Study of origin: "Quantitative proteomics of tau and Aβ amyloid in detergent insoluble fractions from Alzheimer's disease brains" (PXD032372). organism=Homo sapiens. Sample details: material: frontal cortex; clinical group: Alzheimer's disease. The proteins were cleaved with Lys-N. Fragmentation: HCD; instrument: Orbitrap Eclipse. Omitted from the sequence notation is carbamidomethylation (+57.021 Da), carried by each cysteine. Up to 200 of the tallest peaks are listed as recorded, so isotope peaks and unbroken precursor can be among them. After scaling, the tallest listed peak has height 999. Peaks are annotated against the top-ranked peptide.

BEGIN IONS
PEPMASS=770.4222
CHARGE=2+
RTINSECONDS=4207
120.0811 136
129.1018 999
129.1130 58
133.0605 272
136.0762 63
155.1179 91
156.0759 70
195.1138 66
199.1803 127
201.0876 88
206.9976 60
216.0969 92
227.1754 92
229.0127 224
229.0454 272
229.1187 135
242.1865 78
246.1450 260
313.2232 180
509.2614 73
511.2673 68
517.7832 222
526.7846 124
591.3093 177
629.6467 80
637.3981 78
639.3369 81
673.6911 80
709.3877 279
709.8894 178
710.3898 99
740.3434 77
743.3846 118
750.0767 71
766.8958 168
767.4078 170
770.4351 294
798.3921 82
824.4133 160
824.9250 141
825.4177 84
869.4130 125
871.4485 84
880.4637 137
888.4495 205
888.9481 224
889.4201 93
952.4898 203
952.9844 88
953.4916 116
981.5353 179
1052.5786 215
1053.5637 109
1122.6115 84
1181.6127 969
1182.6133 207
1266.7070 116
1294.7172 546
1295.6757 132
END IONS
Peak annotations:
| m/z | ion |
|---|---|
| 133.0605 | y1 +N |
| 246.1450 | y2 +L |
| 242.1865 | b2 +KL |
| 313.2232 | b3 +A |
| 637.3981 | b6 +PLN |
| 981.5353 | b10 |
| 1052.5786 | b11 +A |
| 526.7846 | b11^2 |
| 1181.6127 | b12 +E |
| 591.3093 | b12^2 |
| 229.1187 | y2-NH3 |
| 517.7832 | b11-H2O^2 |
| 639.3369 | b13-NH3^2 |
| 216.0969 | internal-GGT |
| 1182.6133 | b12 13C |
Proposed sequence: KLAPLNEGGTAELLN
Probability: 99%
Other possibilities: -
PTMs: none; Monoisotopic mass: 1538.8304 Da; Mass error: -0.4 ppm; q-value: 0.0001; Protein: Leucine zipper transcription factor-like protein 1 (LZTFL1, Q9NQ48); Taxon: Homo sapiens; Observed mass: 1538.830 Da; Order not fixed by the main ion series: K1-L2, P4-N6, E7-T10